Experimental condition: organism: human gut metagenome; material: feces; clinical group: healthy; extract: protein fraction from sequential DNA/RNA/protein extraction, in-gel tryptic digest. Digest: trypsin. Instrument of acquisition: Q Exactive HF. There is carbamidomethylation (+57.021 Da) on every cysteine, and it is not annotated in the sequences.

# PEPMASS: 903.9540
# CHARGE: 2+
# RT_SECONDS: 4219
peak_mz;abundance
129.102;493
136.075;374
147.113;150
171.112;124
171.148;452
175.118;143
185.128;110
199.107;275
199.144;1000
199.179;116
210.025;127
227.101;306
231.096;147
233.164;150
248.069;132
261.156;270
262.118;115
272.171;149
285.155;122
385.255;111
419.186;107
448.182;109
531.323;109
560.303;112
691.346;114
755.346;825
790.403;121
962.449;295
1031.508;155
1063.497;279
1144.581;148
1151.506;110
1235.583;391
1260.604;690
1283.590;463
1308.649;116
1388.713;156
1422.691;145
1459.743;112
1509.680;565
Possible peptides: {"VVVPEGYTGDVMGELNK": "99%"}
Calculated mass: 1805.8870 Da
Mass error: +3.6 ppm
Intensity explained: 61%
Cleavages seen: 10 of 16
Order not fixed by the main ion series: P4-E5, G6-Y7, G9-D10, G13-L15
Fragment matches:
129.102  y(1)-H2O
136.075  imm Y
147.113  y(1)
171.148  a(2)
199.107  internal PE-CO
199.144  b(2)
227.101  internal PE
261.156  y(2)
560.303  y(5)
691.346  y(6)
755.346  y(14)++
790.403  y(7)
962.449  y(9)
1063.497  y(10)
1283.590  y(12)
1509.680  y(14)